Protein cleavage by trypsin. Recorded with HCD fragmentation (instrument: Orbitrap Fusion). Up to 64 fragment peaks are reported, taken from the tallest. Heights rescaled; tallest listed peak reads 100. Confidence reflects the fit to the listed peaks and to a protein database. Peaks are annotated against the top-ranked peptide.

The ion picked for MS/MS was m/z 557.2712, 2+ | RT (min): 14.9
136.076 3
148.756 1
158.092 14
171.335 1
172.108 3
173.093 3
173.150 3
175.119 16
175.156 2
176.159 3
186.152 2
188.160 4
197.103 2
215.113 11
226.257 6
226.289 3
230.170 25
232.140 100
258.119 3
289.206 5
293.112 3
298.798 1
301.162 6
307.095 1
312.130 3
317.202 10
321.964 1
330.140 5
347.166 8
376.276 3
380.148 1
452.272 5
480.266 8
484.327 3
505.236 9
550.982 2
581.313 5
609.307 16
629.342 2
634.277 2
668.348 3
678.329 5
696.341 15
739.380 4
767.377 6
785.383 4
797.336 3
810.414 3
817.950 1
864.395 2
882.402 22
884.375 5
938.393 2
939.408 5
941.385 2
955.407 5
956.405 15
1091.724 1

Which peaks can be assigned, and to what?
232.140: y2 | 230.170: whole tag | 882.402: b6 | 175.119: y1 | 609.307: b3 | 696.341: b4 | 158.092: y1-NH3 | 215.113: y2-NH3 | 317.202: b1 | 505.236: y5 | 480.266: b2 | 347.166: y3 | 767.377: b5 | 330.140: y3-NH3 | 678.329: b4-H2O | 581.313: a3 | 289.206: a1 | 452.272: a2 | 739.380: a5 | 136.076: imm. Y | 668.348: a4 | 293.112: YE internal | 797.336: y7 | 864.395: b6-H2O | 634.277: y6

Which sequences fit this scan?
1) [TMT6plex]-SYESAN[Deamidated]GR, confident, 99%

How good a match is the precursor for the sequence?
Calc. m/z 557.2723, error -2.0 ppm.

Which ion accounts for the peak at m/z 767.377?
m/z 767.377, ion b5, the first 5 residues (SYESA), charge 1+.

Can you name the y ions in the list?
y1, y2, y3, y5, y6 and y7.